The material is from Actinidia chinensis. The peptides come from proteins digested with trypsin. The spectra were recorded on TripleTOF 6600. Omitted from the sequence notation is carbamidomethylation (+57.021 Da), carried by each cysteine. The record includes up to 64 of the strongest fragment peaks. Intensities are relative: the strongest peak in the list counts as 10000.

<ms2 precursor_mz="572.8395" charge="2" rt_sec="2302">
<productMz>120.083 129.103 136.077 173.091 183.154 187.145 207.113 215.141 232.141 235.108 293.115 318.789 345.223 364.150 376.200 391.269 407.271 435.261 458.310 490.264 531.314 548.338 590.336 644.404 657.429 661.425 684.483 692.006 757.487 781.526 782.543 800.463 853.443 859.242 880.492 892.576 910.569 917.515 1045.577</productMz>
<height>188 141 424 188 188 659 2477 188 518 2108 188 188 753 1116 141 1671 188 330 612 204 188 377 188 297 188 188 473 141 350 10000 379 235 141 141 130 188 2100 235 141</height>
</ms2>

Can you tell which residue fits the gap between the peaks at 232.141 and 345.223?
The distance between the peaks is 113.082, which fits the residue mass of leucine or isoleucine (L/I), 113.084.

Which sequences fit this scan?
AYEPILLLGR - high

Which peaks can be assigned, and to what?
781.526 y7 | 207.113 a2 | 235.108 b2 | 910.569 y8 | 391.269 y7^2+ | 364.150 b3 | 345.223 y3 | 458.310 y4 | 232.141 y2 | 684.483 y6 | 136.077 immonium Y | 800.463 b7 | 293.115 int YE | 892.576 y8-H2O

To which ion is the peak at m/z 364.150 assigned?
mz=364.150; ion=b3; description=the first 3 residues (AYE), charge 1+

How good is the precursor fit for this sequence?
The theoretical m/z is 572.8399, which gives an error of -0.7 ppm.